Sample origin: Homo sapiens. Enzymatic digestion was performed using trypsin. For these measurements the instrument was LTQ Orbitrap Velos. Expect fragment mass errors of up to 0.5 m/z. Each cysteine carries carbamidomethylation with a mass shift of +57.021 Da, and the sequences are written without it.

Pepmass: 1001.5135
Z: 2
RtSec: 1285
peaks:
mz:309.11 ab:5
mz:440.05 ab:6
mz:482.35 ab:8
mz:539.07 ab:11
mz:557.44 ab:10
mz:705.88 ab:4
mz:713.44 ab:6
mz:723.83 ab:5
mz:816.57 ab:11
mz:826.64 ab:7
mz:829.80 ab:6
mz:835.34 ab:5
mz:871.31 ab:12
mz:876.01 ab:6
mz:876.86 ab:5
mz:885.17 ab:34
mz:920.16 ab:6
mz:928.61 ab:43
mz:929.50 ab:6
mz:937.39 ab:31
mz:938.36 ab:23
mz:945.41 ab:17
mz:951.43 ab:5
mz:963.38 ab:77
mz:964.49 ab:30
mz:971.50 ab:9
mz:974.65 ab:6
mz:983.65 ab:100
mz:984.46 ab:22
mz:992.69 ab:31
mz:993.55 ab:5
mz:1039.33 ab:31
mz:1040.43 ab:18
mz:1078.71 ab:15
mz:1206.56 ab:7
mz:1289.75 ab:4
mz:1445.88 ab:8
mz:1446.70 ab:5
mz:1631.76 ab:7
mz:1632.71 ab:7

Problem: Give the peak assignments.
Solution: 557.44 (y5) | 713.44 (y6 +R) | 826.64 (y7 +L) | 963.38 (y8 +H) | 1078.71 (y9 +D) | 1206.56 (y10 +K) | 440.05 (b4) | 1039.33 (b9) | 1289.75 (b11 +HL) | 1445.88 (b12 +R) | 1631.76 (b14 +GE) | 816.57 (b14++) | 885.17 (b15++ +H) | 928.61 (b16++ +S) | 945.41 (y8-H2O) | 309.11 (b3-H2O) | 539.07 (b5 or y5-H2O) | 992.69 (parent-H2O++) | 964.49 (y8 13C) | 1040.43 (b9 13C) | 1632.71 (b14 13C)

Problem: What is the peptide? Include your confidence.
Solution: [Gln->pyro-Glu]-QSQLVQEKDHLRGEHSK (0.99)

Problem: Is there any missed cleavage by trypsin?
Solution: 2 missed, following K8 and R12.

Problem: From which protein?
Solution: Alpha-taxilin (TXLNA, P40222), residues 217 to 233.

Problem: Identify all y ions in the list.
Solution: y5, y6, y7, y8, y9 and y10.

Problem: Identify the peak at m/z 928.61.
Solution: The ion at m/z 928.61 is b16++, corresponding to the first 16 residues (QSQLVQEKDHLRGEHS), charge 2+.